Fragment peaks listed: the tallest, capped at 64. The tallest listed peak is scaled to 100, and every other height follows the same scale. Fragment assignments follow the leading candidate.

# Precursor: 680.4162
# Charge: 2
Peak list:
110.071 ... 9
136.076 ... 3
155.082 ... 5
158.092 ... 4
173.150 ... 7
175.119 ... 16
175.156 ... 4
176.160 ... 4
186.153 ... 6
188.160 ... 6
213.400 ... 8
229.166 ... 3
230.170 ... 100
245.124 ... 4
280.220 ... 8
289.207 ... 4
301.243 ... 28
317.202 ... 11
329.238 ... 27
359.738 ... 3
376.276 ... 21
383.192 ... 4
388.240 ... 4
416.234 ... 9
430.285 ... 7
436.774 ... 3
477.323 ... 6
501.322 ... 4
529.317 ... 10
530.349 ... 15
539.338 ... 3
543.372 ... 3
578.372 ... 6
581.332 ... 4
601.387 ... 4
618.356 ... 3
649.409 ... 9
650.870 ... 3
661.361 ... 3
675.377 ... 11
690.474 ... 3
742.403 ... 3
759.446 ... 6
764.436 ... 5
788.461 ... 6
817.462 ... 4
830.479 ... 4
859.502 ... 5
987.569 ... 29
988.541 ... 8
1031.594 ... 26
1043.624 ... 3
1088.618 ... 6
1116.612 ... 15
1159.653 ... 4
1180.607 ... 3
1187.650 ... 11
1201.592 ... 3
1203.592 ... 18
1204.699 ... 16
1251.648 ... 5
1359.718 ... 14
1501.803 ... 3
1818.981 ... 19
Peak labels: {"376.276": "y1 +K[TMT6plex]", "530.349": "y3 +PG", "601.387": "y4 +A", "817.462": "y6 +SE", "1043.624": "y8 +IL", "317.202": "b1 +[TMT6plex]-S", "430.285": "b2 +I", "543.372": "b3 +L", "759.446": "b5 +SE", "830.479": "b6 +A", "289.207": "a1", "230.170": "intact tag"}
Matches:
1. [TMT6plex]-SILSEAPGK[TMT6plex]	strong, 90%
Elemental formula: C55[13C]8H108N12[15N]2O18
Calculated monoisotopic mass: 1358.8175 Da
Share of listed intensity explained: 30%
Bond coverage: 6 of 8
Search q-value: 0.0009
Species: Homo sapiens
Observed mass: 1358.818 Da
Stretches of unproven order: S4-E5, P7-G8

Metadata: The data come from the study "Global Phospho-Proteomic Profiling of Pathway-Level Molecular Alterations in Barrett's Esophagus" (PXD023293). Species of origin: Homo sapiens. Conditions of this sample: material: esophageal biopsy; multiplexed: Barrett's esophagus, paired adjacent normal and non-Barrett's control biopsies. The proteins had been digested by trypsin. Tandem mass spectra were obtained on Q Exactive HF-X. Charge deconvolution was applied to those fragments whose charge was readable.